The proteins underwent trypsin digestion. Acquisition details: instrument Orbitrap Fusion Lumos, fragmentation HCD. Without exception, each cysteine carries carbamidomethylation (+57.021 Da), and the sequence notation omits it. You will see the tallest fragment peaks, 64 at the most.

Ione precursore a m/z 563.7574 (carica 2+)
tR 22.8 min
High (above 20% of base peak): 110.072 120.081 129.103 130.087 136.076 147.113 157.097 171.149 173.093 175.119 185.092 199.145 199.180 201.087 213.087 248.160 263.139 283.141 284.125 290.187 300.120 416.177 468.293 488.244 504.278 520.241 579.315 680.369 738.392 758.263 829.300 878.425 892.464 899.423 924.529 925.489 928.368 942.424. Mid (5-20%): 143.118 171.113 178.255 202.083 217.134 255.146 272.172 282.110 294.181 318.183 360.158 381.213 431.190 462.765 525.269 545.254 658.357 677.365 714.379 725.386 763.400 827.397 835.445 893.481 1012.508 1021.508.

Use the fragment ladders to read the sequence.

Precursor neutral mass is 1125.500 Da (m/z 563.7574, charge state 2+).

y series read C-terminus first; origin at water plus a proton (19.018):
y1 147.113: +128.095 = K
y2 294.181: +147.068 = F
y3 381.213: +87.032 = S
y5 579.315: +198.102 = a gap that fits P + T (order open)
y6 680.369: +101.054 = T
y7 827.397: +147.028 = M(+15.99)
y8 942.424: +115.027 = D
MH+ exceeds the last y ion by 184.08, corresponding to a gap that fits P + S (order open)

Start at 1.007 (a proton) and follow the b series from the N-terminus:
b2 185.092: +184.085 = a gap that fits P + S (order open)
b3 300.120: +115.028 = D

The steps fix (184.085 Da)DM(ox)T(198.102 Da)SFK, where a mass stands for residues that they leave open.

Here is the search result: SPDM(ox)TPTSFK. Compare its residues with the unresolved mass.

184.085 Da is SP, whose residues add up to 184.085.
198.102 Da is PT, whose residues add up to 198.100.
The whole peptide comes to 1125.501 Da, against 1125.500 measured.

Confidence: 0.99
Fragment matches: 120.081 -> Imm-F, 129.103 -> y1-H2O, 130.087 -> y1-NH3, 147.113 -> y1, 157.097 -> a2, 185.092 -> b2, 282.110 -> b3-H2O, 294.181 -> y2, 300.120 -> b3, 381.213 -> y3, 488.244 -> y9-CH4SO++, 520.241 -> y9++, 579.315 -> y5, 680.369 -> y6, 763.400 -> y7-CH4SO, 827.397 -> y7, 878.425 -> y8-CH4SO, 942.424 -> y8